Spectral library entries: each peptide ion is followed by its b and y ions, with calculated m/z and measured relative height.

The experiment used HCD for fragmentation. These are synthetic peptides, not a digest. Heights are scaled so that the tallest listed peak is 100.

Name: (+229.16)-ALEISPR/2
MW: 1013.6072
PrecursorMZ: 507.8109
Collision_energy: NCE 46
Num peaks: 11
175.119 28 y1
272.172 21 y2
301.207 34 b1
359.204 9 y3
414.291 38 b2
472.288 22 y4
543.334 100 b3
601.330 4 y5
656.418 16 b4
714.414 6 y6
743.450 7 b5

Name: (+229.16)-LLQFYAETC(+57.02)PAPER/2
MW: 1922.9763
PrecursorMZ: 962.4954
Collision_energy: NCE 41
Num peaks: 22
175.119 43 y1
304.162 2 y2
343.254 100 b1
401.214 19 y3
456.338 50 b2
472.251 3 y4
569.304 31 y5
584.397 59 b3
729.335 11 y6
731.465 36 b4
830.383 22 y7
894.529 20 b5
959.425 5 y8
965.566 13 b6
1030.462 12 y9
1094.608 10 b7
1193.526 12 y10
1195.656 3 b8
1340.594 12 y11
1355.687 1 b9
1468.653 6 y12
1581.737 8 y13

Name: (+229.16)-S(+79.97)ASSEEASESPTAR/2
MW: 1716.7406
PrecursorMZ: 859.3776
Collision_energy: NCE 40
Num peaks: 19
175.119 82 y1
246.156 17 y2
347.204 4 y3
397.169 30 b1
444.257 40 y4
468.206 2 b2
531.289 100 y5
555.238 3 b3
660.331 10 y6
747.363 18 y7
771.312 5 b5
818.400 43 y8
900.355 9 b6
947.443 26 y9
971.392 5 b7
1076.485 12 y10
1163.517 18 y11
1250.550 22 y12
1321.587 22 y13

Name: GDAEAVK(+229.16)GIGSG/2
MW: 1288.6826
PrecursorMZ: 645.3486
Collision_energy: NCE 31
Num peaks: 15
163.071 13 y2
220.093 24 y3
244.093 44 b3
373.135 34 b4
390.198 27 y5
444.173 38 b5
450.753 18 b7²⁺
479.264 41 b8²⁺
535.806 24 b9²⁺
559.324 13 y10²⁺
747.456 100 y6
846.525 55 y7
900.499 69 b7
917.562 62 y8
957.520 51 b8

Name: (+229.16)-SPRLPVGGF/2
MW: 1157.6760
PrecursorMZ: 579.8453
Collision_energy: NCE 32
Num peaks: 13
166.086 38 y1
223.108 19 y2
280.129 14 y3
317.202 49 b1
342.224 10 b4²⁺
440.284 19 b6²⁺
468.795 22 b7²⁺
476.250 54 y5
497.306 27 b8²⁺
570.356 21 b3
589.334 16 y6
842.488 100 y8
936.583 10 b7